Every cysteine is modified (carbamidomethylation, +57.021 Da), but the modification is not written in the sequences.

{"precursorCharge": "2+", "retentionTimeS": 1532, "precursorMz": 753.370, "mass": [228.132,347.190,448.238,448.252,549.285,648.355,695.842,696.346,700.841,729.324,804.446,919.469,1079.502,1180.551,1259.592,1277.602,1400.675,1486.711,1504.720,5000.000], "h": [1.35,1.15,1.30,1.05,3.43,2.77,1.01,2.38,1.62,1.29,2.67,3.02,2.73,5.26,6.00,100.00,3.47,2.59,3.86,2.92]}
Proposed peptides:
#1 NLPTCDGVVTTAEK at M+1 90%
PTMs: only the fixed ones; Calculated mass: 1503.7239 Da; Share of listed intensity explained: 91%; Precursor neutral mass: 1504.725 Da (M+1 peak); Order not shown by the fragments: G7-V8, A12-K14
Ions assigned:
| m/z | ion |
|---|---|
| 228.132 | b2 |
| 347.190 | y3 |
| 448.238 | y4 |
| 549.285 | y5 |
| 648.355 | y6 |
| 695.842 | y13++ |
| 696.346 | y13++ 13C |
| 804.446 | y8 |
| 919.469 | y9 |
| 1079.502 | y10 |
| 1180.551 | y11 |
| 1259.592 | y12-H2O |
| 1277.602 | y12 |
| 1504.720 | p |

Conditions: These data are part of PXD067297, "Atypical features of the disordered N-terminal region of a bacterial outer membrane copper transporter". The analysed material came from Caulobacter vibrioides NA1000. Conditions of this sample: strain: NA1000; medium: PYE. Proteins were digested with trypsin. Mass spectrometer used: timsTOF Pro.